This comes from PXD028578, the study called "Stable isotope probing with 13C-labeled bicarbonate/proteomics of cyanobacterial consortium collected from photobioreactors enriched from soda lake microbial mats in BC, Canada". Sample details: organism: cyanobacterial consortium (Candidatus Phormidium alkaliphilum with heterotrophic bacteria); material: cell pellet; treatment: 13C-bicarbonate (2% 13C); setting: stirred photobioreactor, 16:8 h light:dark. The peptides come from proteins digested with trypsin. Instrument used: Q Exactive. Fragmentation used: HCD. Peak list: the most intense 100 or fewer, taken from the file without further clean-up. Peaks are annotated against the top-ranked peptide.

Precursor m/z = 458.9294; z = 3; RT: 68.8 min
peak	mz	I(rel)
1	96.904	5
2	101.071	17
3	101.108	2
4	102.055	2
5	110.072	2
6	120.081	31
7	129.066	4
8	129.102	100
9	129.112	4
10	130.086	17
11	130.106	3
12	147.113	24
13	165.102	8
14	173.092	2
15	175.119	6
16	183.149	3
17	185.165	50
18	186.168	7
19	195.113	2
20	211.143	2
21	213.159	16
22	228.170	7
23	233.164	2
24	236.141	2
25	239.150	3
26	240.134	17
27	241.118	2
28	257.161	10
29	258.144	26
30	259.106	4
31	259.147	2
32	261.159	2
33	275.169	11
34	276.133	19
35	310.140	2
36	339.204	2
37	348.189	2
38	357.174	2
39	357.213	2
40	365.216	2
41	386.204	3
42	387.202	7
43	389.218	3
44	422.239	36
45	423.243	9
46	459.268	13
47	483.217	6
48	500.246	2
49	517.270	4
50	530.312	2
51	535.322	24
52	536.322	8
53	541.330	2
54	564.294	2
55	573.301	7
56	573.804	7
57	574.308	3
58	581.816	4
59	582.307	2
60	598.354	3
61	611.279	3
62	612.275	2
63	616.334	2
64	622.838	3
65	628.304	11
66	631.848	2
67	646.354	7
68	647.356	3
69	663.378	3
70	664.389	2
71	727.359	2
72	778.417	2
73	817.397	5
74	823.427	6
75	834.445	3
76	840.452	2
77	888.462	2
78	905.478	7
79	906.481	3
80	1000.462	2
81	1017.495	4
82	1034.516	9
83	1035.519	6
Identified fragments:
147.113 y1 +K
275.169 y2 +Q
422.239 y3 +F
535.322 y4 +L
663.378 y5 +Q
389.218 y6^2 +N
834.445 y7 +G
905.478 y8 +A
1034.516 y9 +E
581.816 y10^2 +K
213.159 b2 +IV
541.330 b5 +KEA
598.354 b6 +G
840.452 b8 +NQ
129.102 y1-18
130.086 y1-17
257.161 y2-18
258.144 y2-17
646.354 y5-17
888.462 y8-17
1017.495 y9-17
573.301 y10-17^2
622.838 y11-17^2
348.189 b7-17^2
823.427 b8-17
185.165 a2
129.066 int(AG)
228.170 int(VK)
233.164 int(LF-28)
261.159 int(LF)
276.133 int(FQ)
339.204 int(VKE-18)
357.213 int(VKE)
386.204 int(KEAG)
101.071 Q immonium
101.108 K immonium
102.055 E immonium
120.081 F immonium
130.106 y1-18 13C
186.168 a2 13C
259.147 y2-17 13C
423.243 y3 13C
536.322 y4 13C
573.804 y10-17^2 13C
574.308 y10-17^2 13C2
647.356 y5-17 13C
906.481 y8 13C
1035.519 y9 13C
Likeliest peptide: IVKEAGNQLFQK
Estimated probability: 99%
Chemical formula: C62H103N17O18
Calculated monoisotopic mass: 1373.7667 Da
Mass error: -0.2 ppm
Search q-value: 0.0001
Order not fixed by the main ion series: I1-V2